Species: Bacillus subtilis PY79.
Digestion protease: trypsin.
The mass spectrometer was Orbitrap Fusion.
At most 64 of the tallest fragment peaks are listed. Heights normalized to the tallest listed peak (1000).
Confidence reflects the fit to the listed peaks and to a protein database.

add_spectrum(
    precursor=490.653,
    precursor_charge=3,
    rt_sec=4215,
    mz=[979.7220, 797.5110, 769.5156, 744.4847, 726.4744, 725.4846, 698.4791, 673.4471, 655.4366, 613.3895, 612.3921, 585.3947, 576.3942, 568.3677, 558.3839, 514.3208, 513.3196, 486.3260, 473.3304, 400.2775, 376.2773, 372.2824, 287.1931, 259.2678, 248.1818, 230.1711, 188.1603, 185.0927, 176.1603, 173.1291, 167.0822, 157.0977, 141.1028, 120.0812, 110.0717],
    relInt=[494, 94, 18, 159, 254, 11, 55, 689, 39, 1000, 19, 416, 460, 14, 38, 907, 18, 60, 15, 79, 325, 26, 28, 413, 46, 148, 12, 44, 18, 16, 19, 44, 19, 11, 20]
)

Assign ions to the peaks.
{"376.2773": "y1", "576.3942": "y3", "673.4471": "y4", "744.4847": "y5", "287.1931": "b1", "400.2775": "b2", "514.3208": "b3", "613.3895": "b4", "726.4744": "b5", "797.5110": "b6", "558.3839": "y3-H2O", "655.4366": "y4-H2O", "372.2824": "a2", "486.3260": "a3", "585.3947": "a4", "698.4791": "a5", "769.5156": "a6", "157.0977": "int(PS-CO)", "167.0822": "int(PS-H2O)", "185.0927": "int(PS)", "230.1711": "tag ion"}

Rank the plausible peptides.
1. [TMT6plex]-GLNVIAPSLK[TMT6plex] (prob. 0.99)

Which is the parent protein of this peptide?
Phospholipase YtpA (ytpA, O34705), residues 132 to 141.